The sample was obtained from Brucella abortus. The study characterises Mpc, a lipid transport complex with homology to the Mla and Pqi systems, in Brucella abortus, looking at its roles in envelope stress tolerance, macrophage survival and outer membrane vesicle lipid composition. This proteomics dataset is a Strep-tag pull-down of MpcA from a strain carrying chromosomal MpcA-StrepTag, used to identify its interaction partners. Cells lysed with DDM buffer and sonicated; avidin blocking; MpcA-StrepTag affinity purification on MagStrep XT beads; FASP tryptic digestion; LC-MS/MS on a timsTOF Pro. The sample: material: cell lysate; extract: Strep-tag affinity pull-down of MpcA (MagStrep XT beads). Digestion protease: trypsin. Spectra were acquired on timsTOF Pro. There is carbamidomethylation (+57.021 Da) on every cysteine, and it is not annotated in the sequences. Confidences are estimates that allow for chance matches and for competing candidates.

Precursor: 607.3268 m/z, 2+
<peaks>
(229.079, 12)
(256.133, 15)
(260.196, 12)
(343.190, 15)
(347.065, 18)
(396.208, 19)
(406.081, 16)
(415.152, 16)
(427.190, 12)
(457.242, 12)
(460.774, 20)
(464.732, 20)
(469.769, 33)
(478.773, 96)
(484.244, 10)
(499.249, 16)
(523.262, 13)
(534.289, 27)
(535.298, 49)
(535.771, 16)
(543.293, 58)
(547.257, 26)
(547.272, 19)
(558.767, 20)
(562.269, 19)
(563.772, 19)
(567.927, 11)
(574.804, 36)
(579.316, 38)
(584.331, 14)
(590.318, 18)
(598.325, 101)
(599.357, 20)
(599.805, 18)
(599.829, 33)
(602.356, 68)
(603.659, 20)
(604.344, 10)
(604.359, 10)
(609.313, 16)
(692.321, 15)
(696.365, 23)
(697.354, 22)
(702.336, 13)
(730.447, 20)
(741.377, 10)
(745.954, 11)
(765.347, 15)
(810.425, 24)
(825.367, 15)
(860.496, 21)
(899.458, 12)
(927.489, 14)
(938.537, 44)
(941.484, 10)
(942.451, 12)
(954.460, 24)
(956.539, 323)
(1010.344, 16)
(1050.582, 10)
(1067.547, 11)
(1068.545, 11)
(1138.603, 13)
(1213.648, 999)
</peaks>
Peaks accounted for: {"260.196": "y2", "469.769": "y9-H2O^2+", "478.773": "y9^2+", "534.289": "y10-H2O^2+", "543.293": "y10^2+", "584.331": "y6-H2O", "598.325": "parent-H2O^2+", "602.356": "y6", "692.321": "b7-NH3", "730.447": "y7", "938.537": "y9-H2O", "954.460": "b10", "956.539": "y9", "1067.547": "b11", "1068.545": "y10-NH3", "1138.603": "y11-H2O", "1213.648": "parent"}
Best hit: GAEPEKPSGTIK (confidence 99%)
Modifications: none | Formula: C52H88N14O19 | Theoretical neutral mass: 1212.6350 Da | Cleavages seen: 6 of 11 | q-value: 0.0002 | Source protein: ATP synthase protein I (BruAb1_0406, Q57EY1) | Measured neutral mass: 1212.639 Da | Residues whose order the peaks leave open: G1-A2, P4-E5, P7-T10